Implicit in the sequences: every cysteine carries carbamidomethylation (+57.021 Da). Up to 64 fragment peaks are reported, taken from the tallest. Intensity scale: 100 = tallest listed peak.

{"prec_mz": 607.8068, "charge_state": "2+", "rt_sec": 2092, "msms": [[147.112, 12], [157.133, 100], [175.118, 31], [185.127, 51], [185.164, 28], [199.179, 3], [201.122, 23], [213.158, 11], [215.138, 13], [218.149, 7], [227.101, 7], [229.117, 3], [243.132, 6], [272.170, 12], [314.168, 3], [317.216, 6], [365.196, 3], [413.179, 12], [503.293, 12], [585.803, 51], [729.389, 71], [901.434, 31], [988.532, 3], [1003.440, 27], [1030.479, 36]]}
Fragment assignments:
147.112 → y1
218.149 → y2
317.216 → y3
503.293 → y4
729.389 → y6
365.196 → y6++
901.434 → y8
1030.479 → y9
185.127 → b2
314.168 → b3
201.122 → y2-NH3
157.133 → a2
215.138 → LE-CO internal
227.101 → PE internal
243.132 → LE internal
413.179 → PEW internal
Plausible peptides:
1) ALEGDPEWVAK (99%)
Modifications: none
Calculated mass: 1213.5979 Da
Bond coverage: 7 of 10
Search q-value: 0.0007
Neutral mass: 1213.599 Da
Order taken from the database: A1-L2, G4-D5, P6-E7

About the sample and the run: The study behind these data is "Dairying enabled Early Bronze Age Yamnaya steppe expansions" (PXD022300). The sample: organism: Homo sapiens; material: dental calculus (ancient). The proteins had been digested by trypsin. The instrument was Q Exactive HF.